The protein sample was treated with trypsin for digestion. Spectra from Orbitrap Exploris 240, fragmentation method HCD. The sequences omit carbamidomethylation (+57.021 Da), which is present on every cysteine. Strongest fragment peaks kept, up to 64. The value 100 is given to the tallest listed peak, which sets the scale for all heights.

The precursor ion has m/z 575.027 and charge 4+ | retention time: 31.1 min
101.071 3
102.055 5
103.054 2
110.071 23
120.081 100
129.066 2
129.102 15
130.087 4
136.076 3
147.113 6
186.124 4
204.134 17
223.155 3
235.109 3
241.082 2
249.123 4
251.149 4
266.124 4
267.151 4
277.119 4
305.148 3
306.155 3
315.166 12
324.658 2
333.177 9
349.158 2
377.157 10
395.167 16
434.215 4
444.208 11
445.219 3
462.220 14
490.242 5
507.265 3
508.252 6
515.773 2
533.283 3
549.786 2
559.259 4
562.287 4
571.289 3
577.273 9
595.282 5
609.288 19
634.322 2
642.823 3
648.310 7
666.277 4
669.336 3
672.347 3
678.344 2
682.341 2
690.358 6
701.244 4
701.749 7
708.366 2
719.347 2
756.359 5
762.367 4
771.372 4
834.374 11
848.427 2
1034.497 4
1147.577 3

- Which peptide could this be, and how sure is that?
  * EQHISIPAHQVDADFFEEGK (prob. 0.99)

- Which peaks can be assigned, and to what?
  120.08: Imm-F; 110.07: Imm-H; 609.29: y5; 204.13: y2; 395.17: b3; 129.10: y1-18; 462.22: y4; 315.17: y3-18; 444.21: y4-18; 377.16: b3-18; 577.27: b5-18; 333.18: y3; 648.31: int PAHQVD; 690.36: b6-18; 147.11: y1; 508.25: b4; 595.28: b5; 102.06: a1; 756.36: y6; 490.24: b4-18; 277.12: int FE; 434.22: int PAHQ; 130.09: y1-17; 186.12: y2-18; 762.37: b14-18^2; 771.37: b14^2; 562.29: b10-18^2; 249.12: int FE-28; 266.12: int QH; 251.15: int HI; 306.16: int PAH; 223.16: int HI-28; 571.29: b10^2; 507.27: b9^2; 305.15: y5^2; 669.34: b12-18^2; 101.07: Imm-Q; 533.28: int PAHQV; 708.37: b6; 241.08: b2-17; 678.34: b12^2

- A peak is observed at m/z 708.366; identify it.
  That peak, m/z 708.366, is b6: the first 6 residues (EQHISI), charge 1+.

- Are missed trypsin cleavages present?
  It has none.

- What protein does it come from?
  Glutamine synthetase (EAY07_11775, A0AAW4AY73, Vibrio anguillarum), residues 29 to 48; number of other genes with the same peptide: 1.

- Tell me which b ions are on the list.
  b3, b4, b5, b6, b9, b10, b12 and b14.